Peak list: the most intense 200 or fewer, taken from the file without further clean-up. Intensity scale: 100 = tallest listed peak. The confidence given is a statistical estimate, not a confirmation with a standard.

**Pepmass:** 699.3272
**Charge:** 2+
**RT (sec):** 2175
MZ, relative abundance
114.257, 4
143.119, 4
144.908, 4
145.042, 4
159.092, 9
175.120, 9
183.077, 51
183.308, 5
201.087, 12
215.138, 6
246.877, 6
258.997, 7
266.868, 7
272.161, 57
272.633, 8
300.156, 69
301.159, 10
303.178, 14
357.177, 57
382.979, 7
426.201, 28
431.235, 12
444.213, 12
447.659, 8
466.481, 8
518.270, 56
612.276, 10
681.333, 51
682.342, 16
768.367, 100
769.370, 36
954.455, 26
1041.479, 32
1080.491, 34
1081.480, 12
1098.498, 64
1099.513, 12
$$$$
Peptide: (+42.01)-SAVGSWSYSQQR [99%]
Chemical formula: C60H88N18O21; Calculated monoisotopic mass: 1396.6371 Da; Share of listed intensity explained: 89%; Bonds covered: 10 of 11
Assigned peaks: y6 = 768.367; b3 = 300.156; y9 = 1098.498; a3 = 272.161; b4 = 357.177; y4 = 518.270; y5 = 681.333; b2-H2O = 183.077; y6 isotope = 769.370; y9-H2O = 1080.491; y8 = 1041.479; b5-H2O = 426.201; y7 = 954.455; y5 isotope = 682.342; y2 = 303.178; b5 = 444.213; y3 = 431.235; y9-NH3 = 1081.480; b2 = 201.087; b3 isotope = 301.159; b6-H2O = 612.276; y1 = 175.120; W immonium = 159.092

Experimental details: Organism of origin: Homo sapiens. Ions fragmented via HCD.